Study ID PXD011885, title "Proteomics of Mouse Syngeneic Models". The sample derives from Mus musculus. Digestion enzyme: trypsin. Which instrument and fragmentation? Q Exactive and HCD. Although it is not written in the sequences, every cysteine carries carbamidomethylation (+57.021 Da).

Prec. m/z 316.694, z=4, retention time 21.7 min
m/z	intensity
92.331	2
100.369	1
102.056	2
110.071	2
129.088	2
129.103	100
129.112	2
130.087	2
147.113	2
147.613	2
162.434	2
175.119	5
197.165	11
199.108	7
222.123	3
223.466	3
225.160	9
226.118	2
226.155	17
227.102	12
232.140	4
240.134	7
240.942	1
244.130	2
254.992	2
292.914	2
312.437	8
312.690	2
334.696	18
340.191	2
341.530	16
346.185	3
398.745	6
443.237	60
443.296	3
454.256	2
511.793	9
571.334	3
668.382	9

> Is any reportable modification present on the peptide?
No, nothing to report.

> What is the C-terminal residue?
Arginine, written R.

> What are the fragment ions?
175.119 (y1 +R) | 232.140 (y2 +G) | 346.185 (y3 +N) | 443.237 (y4 +P) | 222.123 (y4(2+)) | 571.334 (y5 +K) | 668.382 (y6 +P) | 334.696 (y6(2+)) | 223.466 (y6(3+)) | 398.745 (y7(2+) +K) | 511.793 (y9(2+) +PE) | 341.530 (y9(3+)) | 454.256 (y8-H2O(2+)) | 225.160 (b2-NH3) | 312.437 (prec-NH3(4+)) | 199.108 (int PE-CO) | 226.155 (int KP) | 227.102 (int PE) | 102.056 (imm E) | 129.112 (imm R) | 312.690 (prec-NH3(4+)+i)

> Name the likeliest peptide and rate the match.
KLPEKPKPNGR
Confidence: secure, 99%
Other contenders: none

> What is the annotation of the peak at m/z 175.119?
The ion y1 gives the peak at m/z 175.119; it corresponds to the last residue (R), charge 1+.

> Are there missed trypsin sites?
Cleavage was missed after K1, for a total of 1.

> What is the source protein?
Protein LYRIC (Mtdh, Q80WJ7), residues 120 to 130.